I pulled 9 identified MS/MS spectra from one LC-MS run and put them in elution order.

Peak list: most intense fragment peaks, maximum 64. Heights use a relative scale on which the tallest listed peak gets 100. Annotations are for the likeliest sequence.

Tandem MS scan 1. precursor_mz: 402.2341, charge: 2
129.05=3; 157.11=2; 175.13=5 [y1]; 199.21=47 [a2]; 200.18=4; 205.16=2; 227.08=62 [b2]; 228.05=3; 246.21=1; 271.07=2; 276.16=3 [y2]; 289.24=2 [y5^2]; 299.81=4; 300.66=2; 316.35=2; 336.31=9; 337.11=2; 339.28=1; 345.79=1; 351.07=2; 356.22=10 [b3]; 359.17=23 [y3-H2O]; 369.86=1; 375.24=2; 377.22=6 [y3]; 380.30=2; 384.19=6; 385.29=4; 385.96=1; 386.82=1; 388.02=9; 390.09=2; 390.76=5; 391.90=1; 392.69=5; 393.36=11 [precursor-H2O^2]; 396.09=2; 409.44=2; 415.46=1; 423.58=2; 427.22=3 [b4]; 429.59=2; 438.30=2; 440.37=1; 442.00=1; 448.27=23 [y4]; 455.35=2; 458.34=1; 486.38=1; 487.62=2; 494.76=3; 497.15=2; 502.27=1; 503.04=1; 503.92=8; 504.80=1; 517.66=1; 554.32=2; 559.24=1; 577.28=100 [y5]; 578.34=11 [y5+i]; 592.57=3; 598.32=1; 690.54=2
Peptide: LLEATTR (99%)
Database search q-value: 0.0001; Protein match: Nitroreductase, putative (Tb07.21H15.90, Q57XU3); Protein's organism: Trypanosoma brucei

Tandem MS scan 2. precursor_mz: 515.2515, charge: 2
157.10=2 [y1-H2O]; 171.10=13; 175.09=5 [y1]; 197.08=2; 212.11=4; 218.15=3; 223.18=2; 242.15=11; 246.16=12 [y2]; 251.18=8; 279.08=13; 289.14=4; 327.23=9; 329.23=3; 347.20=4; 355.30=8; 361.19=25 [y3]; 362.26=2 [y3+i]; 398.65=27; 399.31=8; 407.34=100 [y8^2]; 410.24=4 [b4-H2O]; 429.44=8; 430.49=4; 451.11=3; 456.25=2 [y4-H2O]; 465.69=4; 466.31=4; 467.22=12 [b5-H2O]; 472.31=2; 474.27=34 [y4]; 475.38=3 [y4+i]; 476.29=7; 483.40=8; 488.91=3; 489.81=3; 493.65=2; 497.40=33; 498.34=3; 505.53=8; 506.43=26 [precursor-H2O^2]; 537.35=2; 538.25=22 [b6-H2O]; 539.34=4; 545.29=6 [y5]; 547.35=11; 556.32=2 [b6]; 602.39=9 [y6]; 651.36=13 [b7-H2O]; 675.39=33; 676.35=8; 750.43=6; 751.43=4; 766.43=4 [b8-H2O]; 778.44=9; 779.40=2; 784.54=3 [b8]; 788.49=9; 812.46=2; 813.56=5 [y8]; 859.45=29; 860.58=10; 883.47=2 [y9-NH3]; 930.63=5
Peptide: ESPNGALDAR (99%)
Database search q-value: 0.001; Protein match: Uncharacterized protein (Tb09.211.0950, Q38E61); Protein's organism: Trypanosoma brucei

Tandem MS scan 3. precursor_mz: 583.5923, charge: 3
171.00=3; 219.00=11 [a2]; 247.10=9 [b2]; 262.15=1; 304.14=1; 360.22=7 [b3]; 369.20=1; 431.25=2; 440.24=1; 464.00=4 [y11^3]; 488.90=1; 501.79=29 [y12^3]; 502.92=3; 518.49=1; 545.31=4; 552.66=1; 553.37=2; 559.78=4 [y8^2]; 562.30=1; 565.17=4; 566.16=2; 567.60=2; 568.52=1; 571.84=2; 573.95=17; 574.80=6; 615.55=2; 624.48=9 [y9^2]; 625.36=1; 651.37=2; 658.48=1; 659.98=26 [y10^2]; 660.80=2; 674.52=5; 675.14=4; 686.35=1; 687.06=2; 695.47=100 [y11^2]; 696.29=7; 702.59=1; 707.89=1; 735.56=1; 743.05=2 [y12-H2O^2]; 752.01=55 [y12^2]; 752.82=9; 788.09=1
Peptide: DMIAAEDHEYNRER (99%)
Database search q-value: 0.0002; Protein match: Chaperonin Hsp60, mitochondrial, putative (Tb11.01.6680, Q381T1); Protein's organism: Trypanosoma brucei

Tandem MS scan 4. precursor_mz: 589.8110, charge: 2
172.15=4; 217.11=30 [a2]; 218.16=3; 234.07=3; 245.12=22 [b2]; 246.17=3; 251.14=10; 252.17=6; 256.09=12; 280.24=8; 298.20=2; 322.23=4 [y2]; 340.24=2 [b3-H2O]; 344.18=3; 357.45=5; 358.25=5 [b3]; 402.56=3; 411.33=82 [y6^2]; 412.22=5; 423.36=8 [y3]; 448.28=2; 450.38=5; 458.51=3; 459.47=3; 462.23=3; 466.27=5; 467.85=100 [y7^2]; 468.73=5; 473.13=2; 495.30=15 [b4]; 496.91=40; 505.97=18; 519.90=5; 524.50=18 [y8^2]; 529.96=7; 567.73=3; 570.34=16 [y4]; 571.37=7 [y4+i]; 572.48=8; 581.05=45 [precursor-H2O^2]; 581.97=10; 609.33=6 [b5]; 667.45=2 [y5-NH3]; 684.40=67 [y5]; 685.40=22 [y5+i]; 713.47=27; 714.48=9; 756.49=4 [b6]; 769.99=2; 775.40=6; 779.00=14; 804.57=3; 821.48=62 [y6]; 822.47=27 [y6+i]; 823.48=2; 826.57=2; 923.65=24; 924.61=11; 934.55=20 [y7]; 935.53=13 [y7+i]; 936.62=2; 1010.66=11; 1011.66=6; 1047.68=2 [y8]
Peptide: MLIHNFTFR (99%)
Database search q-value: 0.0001; Protein match: Potassium voltage-gated channel, putative (Tb10.61.0090, Q387P8); Protein's organism: Trypanosoma brucei

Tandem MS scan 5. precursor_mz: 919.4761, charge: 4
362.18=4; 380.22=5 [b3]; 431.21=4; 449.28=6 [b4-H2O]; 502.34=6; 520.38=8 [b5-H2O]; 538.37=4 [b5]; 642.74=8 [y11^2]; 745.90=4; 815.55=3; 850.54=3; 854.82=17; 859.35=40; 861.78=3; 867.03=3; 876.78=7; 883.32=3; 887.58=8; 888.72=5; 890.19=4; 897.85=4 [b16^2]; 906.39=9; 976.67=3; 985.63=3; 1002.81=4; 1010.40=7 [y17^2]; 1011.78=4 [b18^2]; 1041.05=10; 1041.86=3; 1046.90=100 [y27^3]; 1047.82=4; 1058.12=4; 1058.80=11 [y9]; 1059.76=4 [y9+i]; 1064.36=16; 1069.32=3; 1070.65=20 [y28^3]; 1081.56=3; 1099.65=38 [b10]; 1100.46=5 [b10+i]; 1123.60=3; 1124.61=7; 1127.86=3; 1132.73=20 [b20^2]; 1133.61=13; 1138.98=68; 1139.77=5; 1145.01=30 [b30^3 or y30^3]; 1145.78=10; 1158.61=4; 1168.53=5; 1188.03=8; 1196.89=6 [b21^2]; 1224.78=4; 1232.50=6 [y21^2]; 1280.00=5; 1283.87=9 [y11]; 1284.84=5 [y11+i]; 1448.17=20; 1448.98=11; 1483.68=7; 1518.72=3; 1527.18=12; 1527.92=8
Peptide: ELHSAPSTYLIQTSQHEVNQKPQPLVLYNDPK (90%)
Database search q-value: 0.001; Protein match: Uncharacterized protein (Tb09.160.1310, Q38FQ5); Protein's organism: Trypanosoma brucei

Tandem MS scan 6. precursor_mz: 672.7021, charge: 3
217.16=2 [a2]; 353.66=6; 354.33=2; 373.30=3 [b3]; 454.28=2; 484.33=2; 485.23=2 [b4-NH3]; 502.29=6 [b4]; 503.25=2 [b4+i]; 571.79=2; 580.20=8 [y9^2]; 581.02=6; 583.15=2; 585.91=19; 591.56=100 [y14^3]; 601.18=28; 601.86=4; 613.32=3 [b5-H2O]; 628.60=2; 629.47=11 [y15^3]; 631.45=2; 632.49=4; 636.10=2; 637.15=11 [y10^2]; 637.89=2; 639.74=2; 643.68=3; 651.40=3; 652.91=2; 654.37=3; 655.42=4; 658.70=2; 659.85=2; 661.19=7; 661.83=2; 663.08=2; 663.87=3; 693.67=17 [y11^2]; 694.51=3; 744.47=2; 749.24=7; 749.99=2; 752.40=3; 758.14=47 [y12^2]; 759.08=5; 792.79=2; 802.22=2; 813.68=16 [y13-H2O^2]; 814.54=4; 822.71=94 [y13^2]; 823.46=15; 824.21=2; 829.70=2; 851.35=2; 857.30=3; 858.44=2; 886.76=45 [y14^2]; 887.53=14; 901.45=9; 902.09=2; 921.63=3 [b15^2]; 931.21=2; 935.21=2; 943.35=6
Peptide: MIKEEIIPQIDEVFRR (99%)
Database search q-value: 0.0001; Protein match: Uncharacterized protein (Tb07.8P12.850, Q57TZ8); Protein's organism: Trypanosoma brucei

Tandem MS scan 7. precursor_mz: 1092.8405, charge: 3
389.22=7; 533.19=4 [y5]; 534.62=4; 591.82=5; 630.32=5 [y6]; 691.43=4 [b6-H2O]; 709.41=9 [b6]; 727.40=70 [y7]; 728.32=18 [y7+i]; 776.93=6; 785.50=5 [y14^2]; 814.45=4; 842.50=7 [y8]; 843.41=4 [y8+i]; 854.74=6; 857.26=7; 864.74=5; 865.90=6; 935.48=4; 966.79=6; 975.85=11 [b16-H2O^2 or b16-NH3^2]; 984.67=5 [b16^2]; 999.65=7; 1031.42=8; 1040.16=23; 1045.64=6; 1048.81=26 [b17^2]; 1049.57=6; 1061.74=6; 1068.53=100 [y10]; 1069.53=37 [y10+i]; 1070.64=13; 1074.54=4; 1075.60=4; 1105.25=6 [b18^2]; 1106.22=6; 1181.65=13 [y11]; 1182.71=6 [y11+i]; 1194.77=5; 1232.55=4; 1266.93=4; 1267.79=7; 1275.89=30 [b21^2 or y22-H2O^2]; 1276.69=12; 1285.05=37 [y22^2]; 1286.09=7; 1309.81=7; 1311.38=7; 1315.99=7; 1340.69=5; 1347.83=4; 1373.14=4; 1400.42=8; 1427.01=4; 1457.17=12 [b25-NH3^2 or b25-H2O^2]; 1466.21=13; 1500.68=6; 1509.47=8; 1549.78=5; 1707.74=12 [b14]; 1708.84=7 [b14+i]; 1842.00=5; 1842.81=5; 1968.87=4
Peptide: LFFATEPQQHSFNC(cam)PYQLPEDPPSVGDR (90%)
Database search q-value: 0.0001; Protein match: Protein phosphatase (Tb04.26G5.600, Q585I2); Protein's organism: Trypanosoma brucei

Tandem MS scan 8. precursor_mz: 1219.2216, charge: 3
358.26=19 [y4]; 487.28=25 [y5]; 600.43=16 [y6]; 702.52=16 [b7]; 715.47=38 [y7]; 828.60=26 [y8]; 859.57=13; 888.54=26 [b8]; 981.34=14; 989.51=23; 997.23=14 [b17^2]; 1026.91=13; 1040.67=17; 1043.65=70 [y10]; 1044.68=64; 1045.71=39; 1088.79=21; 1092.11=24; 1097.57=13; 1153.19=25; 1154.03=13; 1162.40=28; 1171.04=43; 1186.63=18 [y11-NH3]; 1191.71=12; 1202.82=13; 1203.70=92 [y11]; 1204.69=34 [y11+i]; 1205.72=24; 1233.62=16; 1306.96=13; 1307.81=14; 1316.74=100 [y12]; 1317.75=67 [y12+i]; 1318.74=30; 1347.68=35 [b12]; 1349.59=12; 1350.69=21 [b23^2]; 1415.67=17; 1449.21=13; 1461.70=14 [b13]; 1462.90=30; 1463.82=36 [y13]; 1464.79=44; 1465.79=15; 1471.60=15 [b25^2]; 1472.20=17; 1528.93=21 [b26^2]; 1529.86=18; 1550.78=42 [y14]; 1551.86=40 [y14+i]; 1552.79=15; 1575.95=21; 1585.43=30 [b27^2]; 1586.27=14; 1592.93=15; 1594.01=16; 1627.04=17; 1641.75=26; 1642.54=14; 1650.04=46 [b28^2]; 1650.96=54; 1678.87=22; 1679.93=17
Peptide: SSGGHYIWNDTENLC(cam)EELSFLC(cam)SQLDLEGPGK (90%)
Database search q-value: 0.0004; Protein match: Prolyl endopeptidase-like (Tb07.26A24.30, Q57XB0); Protein's organism: Trypanosoma brucei

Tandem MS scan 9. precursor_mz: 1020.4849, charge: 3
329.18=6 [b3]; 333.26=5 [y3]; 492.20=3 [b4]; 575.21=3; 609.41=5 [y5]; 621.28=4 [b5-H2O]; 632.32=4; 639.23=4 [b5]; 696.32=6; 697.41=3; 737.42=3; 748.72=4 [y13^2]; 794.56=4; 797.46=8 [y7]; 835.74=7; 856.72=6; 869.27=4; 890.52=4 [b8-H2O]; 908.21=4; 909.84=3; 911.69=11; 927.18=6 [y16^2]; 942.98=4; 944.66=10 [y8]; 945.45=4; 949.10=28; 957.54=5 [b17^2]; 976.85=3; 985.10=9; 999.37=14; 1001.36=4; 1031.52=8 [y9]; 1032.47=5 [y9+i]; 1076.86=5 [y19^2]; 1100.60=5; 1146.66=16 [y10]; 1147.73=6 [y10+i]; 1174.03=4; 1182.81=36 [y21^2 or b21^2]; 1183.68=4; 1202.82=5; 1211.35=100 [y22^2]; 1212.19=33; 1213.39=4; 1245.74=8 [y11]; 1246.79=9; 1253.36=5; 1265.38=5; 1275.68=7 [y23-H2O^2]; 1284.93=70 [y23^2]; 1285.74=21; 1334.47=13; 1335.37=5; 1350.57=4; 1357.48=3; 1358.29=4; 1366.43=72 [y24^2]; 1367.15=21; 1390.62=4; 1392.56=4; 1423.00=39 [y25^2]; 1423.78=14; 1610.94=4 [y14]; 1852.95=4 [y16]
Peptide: SQLYM(ox)GPDLADLEDHLVDSFTSYLSAR (99%)
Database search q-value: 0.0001; Protein match: p22 protein (Tb06.4M18.910, Q584R4); Protein's organism: Trypanosoma brucei

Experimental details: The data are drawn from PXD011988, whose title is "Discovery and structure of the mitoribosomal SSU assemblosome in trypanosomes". The sample analysed here came from Trypanosoma brucei brucei TREU927. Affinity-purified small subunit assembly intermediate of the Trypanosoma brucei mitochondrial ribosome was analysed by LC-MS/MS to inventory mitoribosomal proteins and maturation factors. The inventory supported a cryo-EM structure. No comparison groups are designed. Reduction (TCEP), alkylation (iodoacetamide), Lys-C and trypsin digestion, Sep-Pak tC18 cleanup; LC-MS/MS on LTQ Orbitrap Elite, 120,000 resolution MS1, ion trap fragmentation. Proteolysis: trypsin. Spectra from LTQ Orbitrap Elite. Fragment m/z values are accurate only to about 0.5.